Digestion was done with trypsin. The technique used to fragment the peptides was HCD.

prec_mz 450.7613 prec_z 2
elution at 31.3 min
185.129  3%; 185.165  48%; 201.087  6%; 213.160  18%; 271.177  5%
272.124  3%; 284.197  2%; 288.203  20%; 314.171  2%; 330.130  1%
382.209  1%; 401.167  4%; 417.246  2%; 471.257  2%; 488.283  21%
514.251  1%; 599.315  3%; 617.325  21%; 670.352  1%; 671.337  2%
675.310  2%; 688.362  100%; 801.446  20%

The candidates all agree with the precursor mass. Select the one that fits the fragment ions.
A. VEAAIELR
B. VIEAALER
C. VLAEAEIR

VLAEAEIR, listed as C.

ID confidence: almost certain
Fragment assignments: 185.13 internal-LA, 185.17 a2, 201.09 internal-AE, 213.16 b2, 271.18 y2-NH3, 272.12 internal-AEA, 284.20 b3, 288.20 y2, 314.17 internal-LAE, 330.13 internal-EAE, 401.17 internal-AEAE, 417.25 y3, 471.26 y4-NH3, 488.28 y4, 599.32 y5-H2O, 617.33 y5, 670.35 y6-H2O, 671.34 y6-NH3, 688.36 y6, 801.45 y7